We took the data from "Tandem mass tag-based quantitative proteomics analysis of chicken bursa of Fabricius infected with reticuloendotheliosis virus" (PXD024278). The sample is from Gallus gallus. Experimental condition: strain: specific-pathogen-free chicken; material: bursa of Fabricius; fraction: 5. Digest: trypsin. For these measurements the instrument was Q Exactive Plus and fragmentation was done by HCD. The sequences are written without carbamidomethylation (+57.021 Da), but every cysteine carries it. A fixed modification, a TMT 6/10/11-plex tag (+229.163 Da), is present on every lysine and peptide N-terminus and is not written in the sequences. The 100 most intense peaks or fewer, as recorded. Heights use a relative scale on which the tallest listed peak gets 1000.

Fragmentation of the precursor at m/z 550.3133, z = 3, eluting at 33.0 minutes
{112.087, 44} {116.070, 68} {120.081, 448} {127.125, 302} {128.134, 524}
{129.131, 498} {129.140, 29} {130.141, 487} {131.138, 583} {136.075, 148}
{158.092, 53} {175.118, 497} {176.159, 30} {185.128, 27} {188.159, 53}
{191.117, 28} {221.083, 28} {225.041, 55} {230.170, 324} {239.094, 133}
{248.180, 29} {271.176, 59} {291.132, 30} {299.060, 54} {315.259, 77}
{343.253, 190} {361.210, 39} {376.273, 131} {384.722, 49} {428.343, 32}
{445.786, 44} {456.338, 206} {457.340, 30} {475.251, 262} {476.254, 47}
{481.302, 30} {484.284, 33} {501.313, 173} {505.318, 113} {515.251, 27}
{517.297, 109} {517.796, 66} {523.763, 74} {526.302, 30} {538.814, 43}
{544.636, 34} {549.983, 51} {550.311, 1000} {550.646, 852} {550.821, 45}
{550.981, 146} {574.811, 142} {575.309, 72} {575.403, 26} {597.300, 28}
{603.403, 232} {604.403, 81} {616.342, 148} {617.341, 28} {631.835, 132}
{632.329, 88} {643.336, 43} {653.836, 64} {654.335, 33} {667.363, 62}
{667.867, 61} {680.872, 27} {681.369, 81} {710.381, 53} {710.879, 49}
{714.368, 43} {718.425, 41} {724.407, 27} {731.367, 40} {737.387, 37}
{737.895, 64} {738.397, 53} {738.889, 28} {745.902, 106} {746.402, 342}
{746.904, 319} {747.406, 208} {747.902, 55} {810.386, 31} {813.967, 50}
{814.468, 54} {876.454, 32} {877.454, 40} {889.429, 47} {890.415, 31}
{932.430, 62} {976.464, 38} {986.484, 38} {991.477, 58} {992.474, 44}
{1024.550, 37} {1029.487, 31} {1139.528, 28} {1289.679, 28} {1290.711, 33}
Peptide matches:
- LLFPPVDDNVLR, carrying a sodium ion in place of a proton (+21.982 Da) at an undetermined site - fairly confident, 90%
From protein: DNA topoisomerase 2-alpha (TOP2A, O42130)
Peak labels: imm(R-NH3) at 112.087, imm(F) at 120.081, tag reporter at 127.125, tag reporter at 128.134, tag reporter at 129.131, tag reporter at 129.140, tag reporter at 130.141, tag reporter at 131.138, y(1)-NH3 at 158.092, y(1) at 175.118, cleaved tag at 230.170, y(2)-NH3 at 271.176, a(1) at 315.259, b(1) at 343.253, a(2) at 428.343, b(2) at 456.338, b(2) isotope at 457.340, y(4)-NH3 at 484.284, y(4) at 501.313, y(9)-NH3++ at 515.251, y(9)++ at 523.763, parent-NH3+++ at 544.636, parent+++ at 550.311, parent+++ isotope at 550.646, parent+++ 2nd isotope at 550.981, a(3) at 575.403, y(10)++ at 597.300, b(3) at 603.403, b(3) isotope at 604.403, y(5) at 616.342, y(5) isotope at 617.341, y(11)++ at 653.836, y(11)++ isotope at 654.335, y(8)-NH3 at 932.430, y(9)-NH3 at 1029.487